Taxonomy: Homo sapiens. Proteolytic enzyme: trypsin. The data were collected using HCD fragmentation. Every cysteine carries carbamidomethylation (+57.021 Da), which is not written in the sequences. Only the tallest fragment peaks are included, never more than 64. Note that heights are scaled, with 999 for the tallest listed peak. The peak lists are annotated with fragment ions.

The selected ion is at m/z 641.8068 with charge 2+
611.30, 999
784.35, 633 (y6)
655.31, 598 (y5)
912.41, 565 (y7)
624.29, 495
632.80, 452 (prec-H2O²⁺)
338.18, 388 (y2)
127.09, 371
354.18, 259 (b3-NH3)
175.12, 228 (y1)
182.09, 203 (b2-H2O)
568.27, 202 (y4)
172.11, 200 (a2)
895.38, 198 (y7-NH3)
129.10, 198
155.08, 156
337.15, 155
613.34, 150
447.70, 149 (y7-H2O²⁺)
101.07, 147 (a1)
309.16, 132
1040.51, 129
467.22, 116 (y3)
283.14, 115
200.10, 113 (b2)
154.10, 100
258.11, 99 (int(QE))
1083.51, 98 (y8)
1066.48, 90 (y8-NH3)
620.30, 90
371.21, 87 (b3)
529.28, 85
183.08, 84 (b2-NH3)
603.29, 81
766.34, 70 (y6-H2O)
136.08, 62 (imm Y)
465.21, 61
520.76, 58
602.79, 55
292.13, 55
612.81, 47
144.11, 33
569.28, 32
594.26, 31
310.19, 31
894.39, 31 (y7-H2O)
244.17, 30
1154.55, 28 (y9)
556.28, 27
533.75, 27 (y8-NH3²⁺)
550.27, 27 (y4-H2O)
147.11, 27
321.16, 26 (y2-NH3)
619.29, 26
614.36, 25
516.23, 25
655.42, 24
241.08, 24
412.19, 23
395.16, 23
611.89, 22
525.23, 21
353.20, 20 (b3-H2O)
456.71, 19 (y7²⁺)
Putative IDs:
1. QAK(carb)QESTEYR (prob. 0.50)
2. (carb)-QAKQESTEYR (prob. 0.50)
Too few site-determining ions to place the modification firmly.
Protein: Vimentin (VIM, P08670)
Protein's organism: Homo sapiens